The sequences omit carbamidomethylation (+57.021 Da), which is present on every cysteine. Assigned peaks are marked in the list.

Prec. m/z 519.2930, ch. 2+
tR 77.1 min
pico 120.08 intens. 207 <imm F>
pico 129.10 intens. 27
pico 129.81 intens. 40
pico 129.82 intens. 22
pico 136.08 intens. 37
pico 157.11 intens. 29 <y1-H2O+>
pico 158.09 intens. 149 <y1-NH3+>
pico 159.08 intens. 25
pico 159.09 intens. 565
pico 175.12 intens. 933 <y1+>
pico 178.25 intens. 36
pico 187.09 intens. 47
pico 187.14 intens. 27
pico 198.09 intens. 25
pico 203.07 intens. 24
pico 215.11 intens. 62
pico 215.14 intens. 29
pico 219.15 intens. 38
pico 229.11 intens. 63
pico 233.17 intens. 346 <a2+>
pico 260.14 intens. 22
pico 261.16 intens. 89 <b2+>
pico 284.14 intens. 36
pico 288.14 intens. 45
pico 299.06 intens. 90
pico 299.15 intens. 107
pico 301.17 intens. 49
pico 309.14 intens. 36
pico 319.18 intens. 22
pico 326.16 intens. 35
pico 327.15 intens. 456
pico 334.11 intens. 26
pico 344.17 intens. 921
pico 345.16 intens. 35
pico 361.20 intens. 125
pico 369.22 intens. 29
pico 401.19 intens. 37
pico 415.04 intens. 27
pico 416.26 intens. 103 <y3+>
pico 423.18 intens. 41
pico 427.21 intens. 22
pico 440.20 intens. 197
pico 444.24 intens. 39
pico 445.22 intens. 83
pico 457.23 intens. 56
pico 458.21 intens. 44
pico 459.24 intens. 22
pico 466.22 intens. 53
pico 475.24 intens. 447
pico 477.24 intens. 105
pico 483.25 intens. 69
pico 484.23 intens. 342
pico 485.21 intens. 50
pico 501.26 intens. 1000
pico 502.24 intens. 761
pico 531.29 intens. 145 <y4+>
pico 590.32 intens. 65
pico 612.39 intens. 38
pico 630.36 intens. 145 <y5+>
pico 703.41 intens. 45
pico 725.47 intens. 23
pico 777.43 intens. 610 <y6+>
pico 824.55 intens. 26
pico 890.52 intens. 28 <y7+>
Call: FIFVDIQR - 0.99
Modifications: none
Elemental formula: C50H76N12O12
Calculated monoisotopic mass: 1036.5706 Da
Mass error: +0.8 ppm
Matched intensity: 29%
Backbone bonds with an ion: 6 of 7
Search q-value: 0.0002
Neutral mass: 1036.571 Da
Specificity: one end was not made by the enzyme
Order not fixed by the main ion series: I6-Q7

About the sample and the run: The sample derives from Moorella thermoacetica ATCC 39073. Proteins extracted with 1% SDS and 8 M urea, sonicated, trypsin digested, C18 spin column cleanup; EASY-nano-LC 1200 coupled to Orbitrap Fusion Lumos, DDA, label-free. Recorded for this sample: strain: ATCC 39073. Proteins were cut into peptides with trypsin. Note that the data were acquired on Orbitrap Fusion Lumos with HCD fragmentation.